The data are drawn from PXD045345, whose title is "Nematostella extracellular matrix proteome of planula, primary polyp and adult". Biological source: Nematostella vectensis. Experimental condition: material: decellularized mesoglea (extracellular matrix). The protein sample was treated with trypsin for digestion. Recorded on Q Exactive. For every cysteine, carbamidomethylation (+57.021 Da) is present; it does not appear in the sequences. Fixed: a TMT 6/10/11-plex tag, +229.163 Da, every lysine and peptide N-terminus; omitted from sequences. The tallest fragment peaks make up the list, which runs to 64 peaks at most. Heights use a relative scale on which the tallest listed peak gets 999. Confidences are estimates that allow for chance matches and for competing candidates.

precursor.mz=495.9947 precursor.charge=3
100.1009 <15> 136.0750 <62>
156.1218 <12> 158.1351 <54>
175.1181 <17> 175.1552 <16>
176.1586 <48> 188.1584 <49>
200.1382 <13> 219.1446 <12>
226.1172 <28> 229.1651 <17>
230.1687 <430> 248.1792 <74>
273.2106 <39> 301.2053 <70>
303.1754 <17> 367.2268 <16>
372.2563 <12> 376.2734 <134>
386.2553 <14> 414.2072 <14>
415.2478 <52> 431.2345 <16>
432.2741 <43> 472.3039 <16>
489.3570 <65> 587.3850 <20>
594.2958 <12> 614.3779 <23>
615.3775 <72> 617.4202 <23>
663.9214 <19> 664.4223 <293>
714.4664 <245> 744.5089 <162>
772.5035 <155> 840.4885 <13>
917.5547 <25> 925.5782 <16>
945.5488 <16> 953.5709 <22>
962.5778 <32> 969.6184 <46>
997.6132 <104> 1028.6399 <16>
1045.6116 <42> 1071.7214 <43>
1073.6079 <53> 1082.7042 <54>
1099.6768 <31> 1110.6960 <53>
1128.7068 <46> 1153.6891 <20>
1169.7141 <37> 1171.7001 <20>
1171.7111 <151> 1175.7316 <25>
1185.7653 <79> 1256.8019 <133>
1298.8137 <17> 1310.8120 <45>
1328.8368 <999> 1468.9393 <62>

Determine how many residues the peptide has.
Its length is 7 residues.

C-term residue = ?
Lysine, K.

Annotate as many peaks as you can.
376.2734 = y(1) +K | 489.3570 = y(2) +I | 617.4202 = y(3) +Q | 714.4664 = y(4) +P | 1071.7214 = y(5) +K | 1185.7653 = y(6) +N | 301.2053 = b(1) +A | 415.2478 = b(2) +N | 772.5035 = b(3) +K | 997.6132 = b(5) +PQ | 1110.6960 = b(6) +I | 273.2106 = a(1) | 744.5089 = a(3) | 969.6184 = a(5) | 1082.7042 = a(6) | 230.1687 = tag ion

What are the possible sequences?
1. ANKPQIK - 99%

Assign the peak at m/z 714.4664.
m/z 714.4664 represents y(4), namely the last 4 residues (PQIK), charge 1+.

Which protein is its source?
Large ribosomal subunit protein uL23 N-terminal domain-containing protein (NEMVEDRAFT_v1g160446, A7RM97), residues 102 to 108.